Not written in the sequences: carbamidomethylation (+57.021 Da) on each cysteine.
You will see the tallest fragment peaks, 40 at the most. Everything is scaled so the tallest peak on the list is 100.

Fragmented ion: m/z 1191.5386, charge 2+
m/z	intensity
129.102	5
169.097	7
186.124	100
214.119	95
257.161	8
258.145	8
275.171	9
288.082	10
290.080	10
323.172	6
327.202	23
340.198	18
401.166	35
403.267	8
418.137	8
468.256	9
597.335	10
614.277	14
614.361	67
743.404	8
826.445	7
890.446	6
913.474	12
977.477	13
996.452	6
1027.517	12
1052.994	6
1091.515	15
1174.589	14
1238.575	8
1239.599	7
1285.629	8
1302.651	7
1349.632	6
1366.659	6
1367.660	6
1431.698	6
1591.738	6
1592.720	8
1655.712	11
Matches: {"NVIDGDLCEQFNSM[+15.9949]EPNKQK": "secure"}
Modifications: oxidation on M14; Molecular formula: C98H156N28O37S2; Monoisotopic mass: 2381.0628 Da; Precursor error: -0.0 ppm; Intensity explained: 88%; Taxon: Homo sapiens; Measured neutral mass: 2381.063 Da; Order not shown by the fragments: N1-V2, D4-D6, C8-Q10, P16-N17, Q19-K20
Peak labels: 129.102: y1-18; 186.124: a2; 214.119: b2; 257.161: y2-18; 258.145: y2-17; 275.171: y2; 288.082: int. DGD; 290.080: int. CE; 327.202: b3; 340.198: int. PNK; 401.166: int. IDGD; 403.267: y3; 418.137: int. CEQ; 468.256: int. PNKQ; 597.335: y5-17; 614.277: b6; 614.361: y5; 743.404: y6; 826.445: y7-64; 890.446: y7; 913.474: y8-64; 977.477: y8; 1027.517: y9-64; 1091.515: y9; 1174.589: y10-64; 1238.575: y10; 1302.651: y11-64; 1655.712: y13

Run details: The sample under study is from Homo sapiens. Conditions of this sample: clinical group: histologically normal; time: fetal; material: ovary; extract: basic reversed-phase peptide fractionation; method: basic reversed-phase fractionation, LTQ Orbitrap Elite; fraction: 05. Digested with trypsin. Fragment ions were generated by HCD.